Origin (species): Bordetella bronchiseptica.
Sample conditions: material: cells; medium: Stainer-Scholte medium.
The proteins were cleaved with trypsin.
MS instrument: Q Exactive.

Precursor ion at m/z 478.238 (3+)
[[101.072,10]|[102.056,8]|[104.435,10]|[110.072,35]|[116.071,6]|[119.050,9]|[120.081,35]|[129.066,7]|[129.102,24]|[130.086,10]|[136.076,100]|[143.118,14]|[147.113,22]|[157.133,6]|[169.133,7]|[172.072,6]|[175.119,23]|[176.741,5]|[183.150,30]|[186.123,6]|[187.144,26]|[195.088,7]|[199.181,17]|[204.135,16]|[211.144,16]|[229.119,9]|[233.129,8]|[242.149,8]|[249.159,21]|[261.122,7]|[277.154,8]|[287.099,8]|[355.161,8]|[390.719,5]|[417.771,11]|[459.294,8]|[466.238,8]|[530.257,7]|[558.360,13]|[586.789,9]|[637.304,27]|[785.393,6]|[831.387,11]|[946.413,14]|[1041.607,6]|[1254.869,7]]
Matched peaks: 175.119 = y_1 | 466.238 = y_4 | 637.304 = y_6 | 831.387 = y_8 | 946.413 = y_9 | 530.257 = y_10(2+) | 586.789 = y_11(2+) | 261.122 = b_2 | 233.129 = a_2 | 172.072 = GN internal | 183.150 = PL-CO internal | 195.088 = GH internal | 211.144 = PL internal | 229.119 = ID internal | 110.072 = Imm-H | 120.081 = Imm-F | 136.076 = Imm-Y
Best match: YPLIDGHGNFGSR - almost certain
Modifications: none
Chemical formula: C64H93N19O19
Cleavages seen: 7 of 12
Protein match: DNA topoisomerase 4 subunit A (parC, A0ABR4RCH6)
Taxon: Bordetella bronchiseptica
Precursor neutral mass: 1431.692 Da